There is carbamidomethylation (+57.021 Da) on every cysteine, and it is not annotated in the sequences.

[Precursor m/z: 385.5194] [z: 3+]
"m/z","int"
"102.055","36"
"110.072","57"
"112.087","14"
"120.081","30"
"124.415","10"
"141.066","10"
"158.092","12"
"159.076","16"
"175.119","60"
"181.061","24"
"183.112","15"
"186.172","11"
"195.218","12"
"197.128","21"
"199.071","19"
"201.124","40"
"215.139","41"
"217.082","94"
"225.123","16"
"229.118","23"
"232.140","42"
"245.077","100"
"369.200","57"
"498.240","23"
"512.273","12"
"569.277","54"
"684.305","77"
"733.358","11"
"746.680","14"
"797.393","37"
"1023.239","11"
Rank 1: IDELDAEHGR (high, 99%)
Mods: none | Chemical formula: C47H75N15O19 | Calculated monoisotopic mass: 1153.5364 Da | Matched intensity: 73% | Organism: Cupriavidus necator | Order not shown by the fragments: I1-D2
Peak labels: y1 175.119; y2 232.140; y3 369.200; y4 498.240; y5 569.277; y6 684.305; y7 797.393; b2 229.118; y1-17 158.092; a2 201.124; internal DE-28 217.082; internal DE 245.077; imm. E 102.055; imm. H 110.072; imm. R-17 112.087

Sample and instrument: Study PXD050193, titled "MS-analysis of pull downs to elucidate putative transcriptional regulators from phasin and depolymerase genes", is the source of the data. Derived from Cupriavidus necator H16. Sample details: strain: Re2058/pCB113 (derived from H16); material: promoter pull-down eluate from crude protein extract; medium: mineral salts medium with canola oil and urea; treatment: promoter DNA pull-down. The proteins had been digested by trypsin. Measurements were performed with Q Exactive HF as the instrument. Note that fragments of known charge are reported as if singly charged.